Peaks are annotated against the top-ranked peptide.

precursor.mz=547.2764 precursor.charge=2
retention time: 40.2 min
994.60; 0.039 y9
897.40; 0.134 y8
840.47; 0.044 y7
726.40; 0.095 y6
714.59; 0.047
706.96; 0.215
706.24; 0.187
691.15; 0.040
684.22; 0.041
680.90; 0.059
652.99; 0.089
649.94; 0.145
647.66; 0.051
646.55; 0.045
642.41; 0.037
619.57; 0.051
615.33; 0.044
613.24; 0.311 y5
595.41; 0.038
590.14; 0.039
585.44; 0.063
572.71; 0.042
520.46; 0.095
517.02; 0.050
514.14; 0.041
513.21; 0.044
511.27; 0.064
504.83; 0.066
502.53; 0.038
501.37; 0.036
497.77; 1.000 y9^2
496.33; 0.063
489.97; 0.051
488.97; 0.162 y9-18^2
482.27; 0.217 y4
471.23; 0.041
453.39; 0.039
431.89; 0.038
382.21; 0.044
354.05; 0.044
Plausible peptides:
* VPGNLMGSYR (99%)
PTMs: none
Formula: C47H76N14O14S
Theoretical neutral mass: 1092.5386 Da
Error: -0.3 ppm
Intensity explained: 50%
Bonds covered: 6 of 9
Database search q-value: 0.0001
Stretches of unproven order: G7-R10

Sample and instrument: Species in the dataset: Mus musculus and Rattus norvegicus. Sample conditions: material: brain membrane fraction; genotype: NRX3 knockout; treatment: affinity purification with anti-NRX3; method: Orbitrap Elite, CID top10. Cleavage enzyme: trypsin. Tandem mass spectra were obtained by CID. Fragments were measured at unit resolution, so match them within 0.5 m/z.